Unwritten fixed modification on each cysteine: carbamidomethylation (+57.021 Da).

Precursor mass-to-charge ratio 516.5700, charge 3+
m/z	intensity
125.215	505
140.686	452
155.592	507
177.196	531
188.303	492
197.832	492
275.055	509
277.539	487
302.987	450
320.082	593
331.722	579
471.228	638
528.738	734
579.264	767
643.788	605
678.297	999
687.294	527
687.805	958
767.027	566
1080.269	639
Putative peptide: DTRKDTHSDTESVG (prob. 0.90)
Modifications: none
Monoisotopic mass: 1546.6859 Da
Share of listed intensity explained: 35%
Cleavages seen: 5 of 13
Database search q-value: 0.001
Protein's organism: Trichoplusia ni
Neutral mass: 1546.688 Da
Order not shown by the fragments: D1-S8, V13-G14
Explained peaks:
mz,ion
471.228,b8++
528.738,b9++
579.264,b10++
643.788,b11++
678.297,b12-H2O++
687.294,b12++

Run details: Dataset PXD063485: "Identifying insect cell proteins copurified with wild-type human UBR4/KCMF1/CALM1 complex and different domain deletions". Biological source: Trichoplusia ni. Conditions of this sample: strain: High Five cells; material: purified recombinant human UBR4/KCMF1/CALM1 complex with copurified insect proteins; extract: HisTrap affinity and size-exclusion purification. Proteins were proteolysed with Asp-N. Tandem mass spectra were obtained on Orbitrap Exploris 480 by means of HCD fragmentation.